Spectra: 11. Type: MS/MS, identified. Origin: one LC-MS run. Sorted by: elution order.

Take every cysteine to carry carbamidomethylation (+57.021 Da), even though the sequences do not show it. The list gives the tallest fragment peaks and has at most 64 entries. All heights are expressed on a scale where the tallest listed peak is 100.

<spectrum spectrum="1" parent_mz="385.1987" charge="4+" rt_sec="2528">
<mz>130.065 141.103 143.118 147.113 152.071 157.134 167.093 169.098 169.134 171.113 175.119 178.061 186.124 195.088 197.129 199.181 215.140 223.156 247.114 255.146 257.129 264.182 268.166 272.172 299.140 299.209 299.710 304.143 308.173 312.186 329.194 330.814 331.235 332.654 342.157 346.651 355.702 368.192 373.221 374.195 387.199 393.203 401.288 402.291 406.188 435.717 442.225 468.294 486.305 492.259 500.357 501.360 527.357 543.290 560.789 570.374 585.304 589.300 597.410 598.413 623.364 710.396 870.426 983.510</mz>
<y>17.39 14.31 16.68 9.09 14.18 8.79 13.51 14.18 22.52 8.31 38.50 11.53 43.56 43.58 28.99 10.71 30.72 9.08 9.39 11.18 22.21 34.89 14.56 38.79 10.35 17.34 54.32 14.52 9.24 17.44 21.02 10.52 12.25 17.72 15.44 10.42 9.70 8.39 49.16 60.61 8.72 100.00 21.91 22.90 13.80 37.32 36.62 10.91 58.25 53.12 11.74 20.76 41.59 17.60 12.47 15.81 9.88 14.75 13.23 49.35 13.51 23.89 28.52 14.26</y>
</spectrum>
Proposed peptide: NVFGHICSHLTPR - 99%
Mods: only the fixed ones
Share of listed intensity explained: 55%
Backbone bonds with an ion: 11 of 12
Precursor neutral mass: 1536.766 Da
Order not fixed by the main ion series: N1-V2
Annotated peaks:
167.093	GH-CO internal
175.119	y1+
186.124	a2+
195.088	GH internal
197.129	LT-H2O internal
215.140	LT internal
255.146	y2-NH3+
272.172	y2+
308.173	GHI internal
312.186	y5++
342.157	FGH internal
355.702	y6++
373.221	y3+
374.195	y9+++
393.203	y10+++
435.717	y7++
442.225	y11+++
468.294	y4-H2O+
486.305	y4+
492.259	y8++
560.789	y9++
589.300	y10++
623.364	y5+
710.396	y6+
870.426	y7+
983.510	y8+
Likely also present: VAPVLIR (2+), giving b2+ 171.113, b3+ 268.166, y3+ 401.288, y4+ 500.357, y5+ 597.410

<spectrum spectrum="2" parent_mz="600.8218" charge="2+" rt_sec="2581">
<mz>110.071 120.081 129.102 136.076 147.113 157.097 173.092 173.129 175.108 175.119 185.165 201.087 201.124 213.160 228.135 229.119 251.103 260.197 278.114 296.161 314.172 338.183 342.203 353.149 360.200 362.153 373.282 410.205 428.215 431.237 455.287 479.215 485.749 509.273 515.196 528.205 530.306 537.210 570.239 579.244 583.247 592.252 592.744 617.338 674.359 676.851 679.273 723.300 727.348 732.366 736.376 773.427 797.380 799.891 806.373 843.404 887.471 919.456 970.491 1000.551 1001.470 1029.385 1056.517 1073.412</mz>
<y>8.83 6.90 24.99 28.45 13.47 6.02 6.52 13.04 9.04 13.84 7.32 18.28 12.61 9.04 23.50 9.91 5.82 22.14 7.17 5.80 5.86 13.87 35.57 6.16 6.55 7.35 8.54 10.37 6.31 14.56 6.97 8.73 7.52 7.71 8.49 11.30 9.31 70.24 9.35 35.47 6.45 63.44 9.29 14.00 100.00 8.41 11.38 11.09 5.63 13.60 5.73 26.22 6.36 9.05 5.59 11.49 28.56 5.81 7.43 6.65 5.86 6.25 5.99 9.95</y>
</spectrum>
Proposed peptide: EALNVGSVAAGGR - 99%
Mods: none
Share of listed intensity explained: 30%
Backbone bonds with an ion: 9 of 12
Precursor neutral mass: 1199.629 Da
Order not fixed by the main ion series: E1-A2, A10-G12
Annotated peaks:
173.092	a2+
175.119	y1+
201.087	b2+
296.161	b3-H2O+
314.172	b3+
360.200	y4+
410.205	b4-H2O+
428.215	b4+
431.237	y5+
509.273	b5-H2O+
530.306	y6+
617.338	y7+
674.359	y8+
773.427	y9+
887.471	y10+
1000.551	y11+

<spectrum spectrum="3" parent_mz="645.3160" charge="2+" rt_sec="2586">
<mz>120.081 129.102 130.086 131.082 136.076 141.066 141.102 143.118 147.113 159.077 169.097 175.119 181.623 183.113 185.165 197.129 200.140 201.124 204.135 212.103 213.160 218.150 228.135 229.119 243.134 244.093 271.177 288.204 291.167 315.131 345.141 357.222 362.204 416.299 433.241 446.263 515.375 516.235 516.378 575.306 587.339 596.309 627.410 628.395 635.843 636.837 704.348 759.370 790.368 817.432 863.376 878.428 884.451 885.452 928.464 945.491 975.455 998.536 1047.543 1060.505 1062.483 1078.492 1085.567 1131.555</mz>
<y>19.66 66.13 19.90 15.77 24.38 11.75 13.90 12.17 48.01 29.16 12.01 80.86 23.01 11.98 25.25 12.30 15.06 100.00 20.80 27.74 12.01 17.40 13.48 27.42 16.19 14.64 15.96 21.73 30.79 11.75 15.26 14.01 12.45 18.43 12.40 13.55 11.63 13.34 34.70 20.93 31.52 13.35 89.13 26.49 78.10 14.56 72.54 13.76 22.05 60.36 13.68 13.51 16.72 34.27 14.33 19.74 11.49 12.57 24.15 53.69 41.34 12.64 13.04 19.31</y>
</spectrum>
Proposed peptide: ASADQIEEEVAK - 99%
Mods: none
Share of listed intensity explained: 36%
Backbone bonds with an ion: 8 of 11
Precursor neutral mass: 1288.617 Da
Order not fixed by the main ion series: A1-S2, A3-D4, E9-V10
Annotated peaks:
129.102	y1-H2O+
130.086	y1-NH3+
131.082	a2+
141.066	b2-H2O+
147.113	y1+
159.077	b2+
200.140	y2-H2O+
201.124	y2-NH3+
212.103	b3-H2O+
218.150	y2+
315.131	ADQ internal
345.141	b4+
446.263	y4+
575.306	y5+
704.348	y6+
817.432	y7+
928.464	y8-NH3+
945.491	y8+
1131.555	y10+

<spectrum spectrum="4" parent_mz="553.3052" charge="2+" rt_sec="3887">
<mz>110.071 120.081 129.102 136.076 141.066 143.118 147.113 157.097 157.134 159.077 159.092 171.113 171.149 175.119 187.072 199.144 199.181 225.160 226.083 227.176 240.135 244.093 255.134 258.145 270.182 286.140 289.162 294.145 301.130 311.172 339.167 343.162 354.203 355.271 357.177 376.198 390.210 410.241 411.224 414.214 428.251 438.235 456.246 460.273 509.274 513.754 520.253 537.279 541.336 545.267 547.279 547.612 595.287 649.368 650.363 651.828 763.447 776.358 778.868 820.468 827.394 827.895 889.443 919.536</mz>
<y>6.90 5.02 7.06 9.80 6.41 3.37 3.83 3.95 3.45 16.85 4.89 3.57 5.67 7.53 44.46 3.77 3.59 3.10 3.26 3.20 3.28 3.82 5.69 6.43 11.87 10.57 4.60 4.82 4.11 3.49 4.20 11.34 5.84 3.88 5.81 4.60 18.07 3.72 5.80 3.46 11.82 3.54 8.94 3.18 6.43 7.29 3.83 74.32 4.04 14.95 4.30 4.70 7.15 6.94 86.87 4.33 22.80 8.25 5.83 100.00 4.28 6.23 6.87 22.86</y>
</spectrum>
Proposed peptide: GEVGLLFTNR - 99%
Mods: none
Share of listed intensity explained: 71%
Backbone bonds with an ion: 8 of 9
Precursor neutral mass: 1104.596 Da
Order not fixed by the main ion series: G1-E2
Annotated peaks:
120.081	imm(F)
129.102	VG-CO internal
143.118	GL-CO internal
157.097	VG internal
159.077	a2+
171.113	GL internal
175.119	y1+
187.072	b2+
199.181	LL-CO internal
227.176	LL internal
258.145	a3+
270.182	VGL internal
286.140	b3+
289.162	y2+
343.162	b4+
390.210	y3+
428.251	a5+
438.235	b5-H2O+
456.246	b5+
460.273	y8++
520.253	y4-NH3+
537.279	y4+
650.363	y5+
763.447	y6+
820.468	y7+
919.536	y8+

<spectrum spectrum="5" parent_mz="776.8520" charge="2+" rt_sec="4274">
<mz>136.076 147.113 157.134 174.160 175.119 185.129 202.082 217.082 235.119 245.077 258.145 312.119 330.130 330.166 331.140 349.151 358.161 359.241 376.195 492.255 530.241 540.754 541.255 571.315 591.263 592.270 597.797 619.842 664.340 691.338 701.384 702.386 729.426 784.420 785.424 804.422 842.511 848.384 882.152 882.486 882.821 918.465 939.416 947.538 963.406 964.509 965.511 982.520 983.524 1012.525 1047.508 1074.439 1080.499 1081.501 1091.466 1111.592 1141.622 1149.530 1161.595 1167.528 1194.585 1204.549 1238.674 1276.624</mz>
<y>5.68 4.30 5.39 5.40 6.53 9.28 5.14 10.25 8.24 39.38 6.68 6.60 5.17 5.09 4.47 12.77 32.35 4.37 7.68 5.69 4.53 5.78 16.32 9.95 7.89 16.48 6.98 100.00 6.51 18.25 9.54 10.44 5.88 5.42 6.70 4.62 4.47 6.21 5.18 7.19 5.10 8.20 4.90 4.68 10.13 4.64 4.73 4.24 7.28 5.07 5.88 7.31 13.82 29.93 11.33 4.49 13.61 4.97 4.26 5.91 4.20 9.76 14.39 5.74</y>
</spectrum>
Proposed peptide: NSFLQDAWGEEEK - 90%
Mods: none
Share of listed intensity explained: 13%
Backbone bonds with an ion: 7 of 12
Precursor neutral mass: 1551.689 Da
Order not fixed by the main ion series: N1-S2, A7-W8, G9-E12
Annotated peaks:
147.113	y1+
202.082	b2+
258.145	y2-H2O+
331.140	b3-H2O+
349.151	b3+
591.263	y5+
848.384	y7+
963.406	y8+
1074.439	y9-NH3+
1091.466	y9+
1204.549	y10+
Likely also present: HPSAVTACNLDLENLVTDSNR (3+), giving y1+ 175.119, b2+ 235.119, y3+ 376.195, b5+ 492.255, y5+ 592.270, b7+ 664.340, y6+ 691.338, y7+ 804.422, y8+ 918.465, y9+ 1047.508

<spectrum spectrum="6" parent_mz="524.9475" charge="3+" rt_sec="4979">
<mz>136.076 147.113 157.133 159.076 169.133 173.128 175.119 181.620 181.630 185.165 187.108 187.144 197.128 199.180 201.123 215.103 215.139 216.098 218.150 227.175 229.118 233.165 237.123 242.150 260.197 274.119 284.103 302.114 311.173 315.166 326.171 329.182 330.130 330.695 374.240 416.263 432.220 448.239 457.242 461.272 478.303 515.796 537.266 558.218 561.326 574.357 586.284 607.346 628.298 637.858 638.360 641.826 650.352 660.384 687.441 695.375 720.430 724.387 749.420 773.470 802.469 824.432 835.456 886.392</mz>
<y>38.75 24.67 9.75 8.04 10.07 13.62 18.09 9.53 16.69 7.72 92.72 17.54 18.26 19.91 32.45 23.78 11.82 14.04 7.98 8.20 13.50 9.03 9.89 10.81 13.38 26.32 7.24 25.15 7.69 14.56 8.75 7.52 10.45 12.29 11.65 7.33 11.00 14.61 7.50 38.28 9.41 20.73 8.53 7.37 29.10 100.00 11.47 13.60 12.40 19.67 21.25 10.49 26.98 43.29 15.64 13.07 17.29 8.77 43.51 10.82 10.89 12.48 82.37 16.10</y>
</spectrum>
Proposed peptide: NTLQEANDILSNLK - 99%
Mods: none
Share of listed intensity explained: 24%
Backbone bonds with an ion: 11 of 13
Precursor neutral mass: 1571.821 Da
Order not fixed by the main ion series: N1-T2, A6-N7
Annotated peaks:
147.113	y1+
216.098	b2+
260.197	y2+
311.173	b3-H2O+
315.166	LSN internal
329.182	b3+
374.240	y3+
457.242	b4+
461.272	y4+
574.357	y5+
586.284	b5+
687.441	y6+
802.469	y7+
886.392	b8+

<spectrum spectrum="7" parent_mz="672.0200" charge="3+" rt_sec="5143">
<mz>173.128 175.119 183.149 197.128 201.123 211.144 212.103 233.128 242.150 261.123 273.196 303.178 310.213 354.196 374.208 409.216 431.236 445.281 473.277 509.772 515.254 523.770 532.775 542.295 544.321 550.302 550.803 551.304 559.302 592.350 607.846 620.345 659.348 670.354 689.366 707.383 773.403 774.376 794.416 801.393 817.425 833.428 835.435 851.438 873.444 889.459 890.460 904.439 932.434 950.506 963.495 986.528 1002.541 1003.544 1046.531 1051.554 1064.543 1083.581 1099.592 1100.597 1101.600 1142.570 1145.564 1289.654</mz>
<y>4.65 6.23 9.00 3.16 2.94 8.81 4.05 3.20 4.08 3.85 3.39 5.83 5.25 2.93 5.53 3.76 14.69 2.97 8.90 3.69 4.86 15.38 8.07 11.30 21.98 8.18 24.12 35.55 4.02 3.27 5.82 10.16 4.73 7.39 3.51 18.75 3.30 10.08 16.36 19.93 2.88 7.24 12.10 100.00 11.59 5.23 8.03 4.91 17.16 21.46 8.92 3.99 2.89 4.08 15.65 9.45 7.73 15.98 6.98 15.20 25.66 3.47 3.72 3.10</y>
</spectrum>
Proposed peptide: YPLVFSQQTVGSYLQQR - 99%
Mods: none
Share of listed intensity explained: 53%
Backbone bonds with an ion: 15 of 16
Precursor neutral mass: 2013.038 Da
Order not fixed by the main ion series: Y1-P2
Annotated peaks:
173.128	TV-CO internal
175.119	y1+
183.149	PL-CO internal
201.123	TV internal
211.144	PL internal
233.128	a2+
242.150	LQ internal
261.123	b2+
303.178	y2+
310.213	PLV internal
354.196	y5++
374.208	b3+
431.236	y3+
445.281	a4+
473.277	b4+
544.321	y4+
592.350	a5+
620.345	b5+
689.366	b6-H2O+
707.383	b6+
794.416	y6+
817.425	b7-H2O+
833.428	y7-H2O+
835.435	b7+
851.438	y7+
950.506	y8+
963.495	b8+
1046.531	b9-H2O+
1051.554	y9+
1064.543	b9+
1289.654	b12-H2O+
Likely also present: ERAEALMMPLVDQLENR (3+), giving y5+ 659.348, b6+ 670.354, y6+ 774.376, b7+ 801.393, y7+ 873.444, b8+ 932.434, y8+ 986.528, y9+ 1083.581, b10+ 1142.570

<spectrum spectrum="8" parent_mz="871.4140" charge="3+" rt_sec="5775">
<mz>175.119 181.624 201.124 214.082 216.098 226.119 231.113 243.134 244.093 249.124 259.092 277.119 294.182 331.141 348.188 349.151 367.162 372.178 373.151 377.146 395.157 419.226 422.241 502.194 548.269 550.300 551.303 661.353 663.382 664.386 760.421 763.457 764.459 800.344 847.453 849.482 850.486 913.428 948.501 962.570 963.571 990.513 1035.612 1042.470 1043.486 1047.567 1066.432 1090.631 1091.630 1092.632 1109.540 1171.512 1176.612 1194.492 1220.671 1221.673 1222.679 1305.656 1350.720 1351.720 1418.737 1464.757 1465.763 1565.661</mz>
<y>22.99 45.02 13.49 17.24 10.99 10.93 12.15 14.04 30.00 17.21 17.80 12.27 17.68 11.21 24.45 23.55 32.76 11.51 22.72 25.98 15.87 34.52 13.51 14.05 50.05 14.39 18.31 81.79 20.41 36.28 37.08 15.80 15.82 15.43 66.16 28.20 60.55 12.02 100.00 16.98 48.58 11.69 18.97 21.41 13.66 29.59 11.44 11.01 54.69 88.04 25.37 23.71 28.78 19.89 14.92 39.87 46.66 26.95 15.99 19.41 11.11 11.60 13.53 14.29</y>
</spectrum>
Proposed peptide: GSSYPESSEAAQLEEVTSVLEANSK - 99%
Mods: none
Share of listed intensity explained: 40%
Backbone bonds with an ion: 13 of 24
Precursor neutral mass: 2611.220 Da
Order not fixed by the main ion series: G1-Y4, P5-A11, N23-K25
Annotated peaks:
214.082	b3-H2O+
348.188	y3+
367.162	a4+
372.178	LEE internal
377.146	b4-H2O+
395.157	b4+
419.226	y4+
548.269	y5+
661.353	y6+
760.421	y7+
847.453	y8+
948.501	y9+
1047.567	y10+
1066.432	b11+
1109.540	y21++
1176.612	y11+
1194.492	b12+
1305.656	y12+
1418.737	y13+
1565.661	b15+
Likely also present: EFNEEGALSVLQQFK (2+), giving b2+ 277.119, y2+ 294.182, y3+ 422.241, y4+ 550.300, y5+ 663.382, y7+ 849.482, y8+ 962.570, y10+ 1090.631

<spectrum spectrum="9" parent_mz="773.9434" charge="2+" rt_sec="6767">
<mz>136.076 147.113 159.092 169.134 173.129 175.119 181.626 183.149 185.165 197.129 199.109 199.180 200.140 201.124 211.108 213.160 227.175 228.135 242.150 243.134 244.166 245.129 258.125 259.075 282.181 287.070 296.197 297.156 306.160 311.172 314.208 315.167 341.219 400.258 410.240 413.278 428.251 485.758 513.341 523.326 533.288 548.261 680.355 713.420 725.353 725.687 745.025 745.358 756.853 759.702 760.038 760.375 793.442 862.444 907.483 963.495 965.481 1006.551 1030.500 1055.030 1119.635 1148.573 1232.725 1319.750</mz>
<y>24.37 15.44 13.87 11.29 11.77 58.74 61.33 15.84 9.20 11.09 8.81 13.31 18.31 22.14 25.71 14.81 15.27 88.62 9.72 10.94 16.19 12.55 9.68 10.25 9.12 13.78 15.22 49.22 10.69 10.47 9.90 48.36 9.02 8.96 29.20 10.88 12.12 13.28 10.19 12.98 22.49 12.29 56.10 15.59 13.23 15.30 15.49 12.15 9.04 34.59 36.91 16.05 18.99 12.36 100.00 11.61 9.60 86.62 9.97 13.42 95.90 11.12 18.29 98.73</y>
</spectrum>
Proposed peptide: VQSILVNIFGGIMR - 99%
Mods: none
Share of listed intensity explained: 64%
Backbone bonds with an ion: 10 of 13
Precursor neutral mass: 1545.872 Da
Order not fixed by the main ion series: V1-Q2, G10-I12
Annotated peaks:
173.129	SI-CO internal
175.119	y1+
185.165	LV-CO internal
199.180	IL-CO internal
200.140	a2+
201.124	SI internal
211.108	b2-NH3+
213.160	LV internal
227.175	IL internal
228.135	b2+
296.197	SIL-H2O internal
297.156	b3-H2O+
306.160	y2+
314.208	SIL internal
315.167	b3+
400.258	a4+
410.240	b4-H2O+
413.278	SILV internal
428.251	b4+
523.326	b5-H2O+
533.288	y5+
680.355	y6+
793.442	y7+
907.483	y8+
1006.551	y9+
1119.635	y10+
1232.725	y11+
1319.750	y12+

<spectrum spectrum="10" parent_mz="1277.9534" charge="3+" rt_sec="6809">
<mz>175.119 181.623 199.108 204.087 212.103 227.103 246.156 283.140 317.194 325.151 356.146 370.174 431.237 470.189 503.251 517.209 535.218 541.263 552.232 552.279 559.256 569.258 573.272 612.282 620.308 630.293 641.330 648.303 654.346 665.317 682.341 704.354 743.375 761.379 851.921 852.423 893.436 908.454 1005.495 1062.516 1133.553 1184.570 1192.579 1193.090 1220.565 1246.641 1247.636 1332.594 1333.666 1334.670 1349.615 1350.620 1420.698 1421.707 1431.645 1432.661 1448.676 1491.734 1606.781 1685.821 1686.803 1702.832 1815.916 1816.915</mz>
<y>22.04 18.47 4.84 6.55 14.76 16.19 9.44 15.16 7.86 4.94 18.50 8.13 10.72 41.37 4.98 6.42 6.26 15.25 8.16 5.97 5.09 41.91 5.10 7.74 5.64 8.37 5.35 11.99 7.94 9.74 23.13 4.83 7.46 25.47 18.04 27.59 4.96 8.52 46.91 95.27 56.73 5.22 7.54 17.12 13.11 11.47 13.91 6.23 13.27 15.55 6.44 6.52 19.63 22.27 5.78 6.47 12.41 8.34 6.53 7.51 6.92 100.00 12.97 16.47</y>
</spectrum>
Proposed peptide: ASSTGMIIMDNVEVPEENVLPNASSLAGPFGCLNAAR - 99%
Mods: only the fixed ones
Share of listed intensity explained: 84%
Backbone bonds with an ion: 19 of 36
Precursor neutral mass: 3830.838 Da
Order not fixed by the main ion series: A1-M6, I8-V12, P15-V19, P21-N22, P29-G31, C32-L33
Annotated peaks:
175.119	y1+
199.108	PE-CO internal
212.103	PN internal
227.103	PE internal
246.156	y2+
283.140	PNA internal
317.194	y3+
356.146	PEE internal
370.174	PNAS internal
431.237	y4+
470.189	PEEN internal
503.251	y9++
517.209	b6-H2O+
535.218	b6+
569.258	PEENV internal
620.308	a7+
630.293	b7-H2O+
648.303	b7+
682.341	PEENVL internal
704.354	y6+
743.375	b8-H2O+
851.921	y17++
852.423	y17++ 13C
1005.495	y9+
1062.516	y10+
1133.553	y11+
1192.579	y23++
1193.090	y23++ 13C
1220.565	b12+
1246.641	y12+
1247.636	y12+ 13C
1332.594	b13-NH3+
1333.666	y13+
1334.670	y13+ 13C
1349.615	b13+
1350.620	b13+ 13C
1420.698	y14+
1421.707	y14+ 13C
1431.645	b14-NH3+
1448.676	b14+
1491.734	y15+
1685.821	y17-NH3+
1702.832	y17+
1815.916	y18+
1816.915	y18+ 13C

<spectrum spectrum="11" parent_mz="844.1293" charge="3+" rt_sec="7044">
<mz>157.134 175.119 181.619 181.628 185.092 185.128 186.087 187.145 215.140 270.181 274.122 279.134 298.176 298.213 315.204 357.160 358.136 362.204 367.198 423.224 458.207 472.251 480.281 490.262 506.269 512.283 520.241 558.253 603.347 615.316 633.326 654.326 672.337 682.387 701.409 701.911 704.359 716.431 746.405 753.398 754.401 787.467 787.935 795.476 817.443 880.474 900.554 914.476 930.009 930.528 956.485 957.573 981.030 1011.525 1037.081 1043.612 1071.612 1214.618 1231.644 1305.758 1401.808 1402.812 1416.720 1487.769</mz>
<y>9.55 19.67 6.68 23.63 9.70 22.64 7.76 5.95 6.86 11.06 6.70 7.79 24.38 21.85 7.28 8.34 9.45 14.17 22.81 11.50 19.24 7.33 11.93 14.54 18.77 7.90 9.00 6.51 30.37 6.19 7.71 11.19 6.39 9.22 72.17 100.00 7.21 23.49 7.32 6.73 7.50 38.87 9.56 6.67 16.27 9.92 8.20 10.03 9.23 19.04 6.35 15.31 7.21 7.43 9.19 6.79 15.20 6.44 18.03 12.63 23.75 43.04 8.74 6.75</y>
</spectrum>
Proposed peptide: IAILSGDFLLANACNGLALLQNTK - 99%
Mods: only the fixed ones
Share of listed intensity explained: 32%
Backbone bonds with an ion: 15 of 23
Precursor neutral mass: 2529.366 Da
Order not fixed by the main ion series: I1-A2, L4-F8, N12-A13, N22-K24
Annotated peaks:
157.134	a2+
185.128	b2+
298.213	b3+
362.204	y3+
472.251	y4-H2O+
490.262	y4+
603.347	y5+
716.431	y6+
787.467	y7+
817.443	b8+
900.554	y8+
930.528	b9+
957.573	y9+
1043.612	b10+
1071.612	y10+
1214.618	y11-NH3+
1231.644	y11+
1416.720	y13+
1487.769	y14+

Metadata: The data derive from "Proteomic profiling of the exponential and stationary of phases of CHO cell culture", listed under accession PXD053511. The biological material was derived from Cricetulus griseus. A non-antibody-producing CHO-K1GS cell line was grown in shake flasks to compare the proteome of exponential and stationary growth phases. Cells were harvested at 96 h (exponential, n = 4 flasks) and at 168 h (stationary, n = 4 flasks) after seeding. Recorded for this sample: strain: CHO-K1GS (non-antibody producing); material: cell pellet; medium: CD FortiCHO with 4 mM L-glutamine; treatment: cycloheximide before harvest; dose: 100 µg/ml for 5 min; time: 96 h (exponential phase). enzyme=trypsin. Data were collected with HCD fragmentation on Orbitrap Eclipse.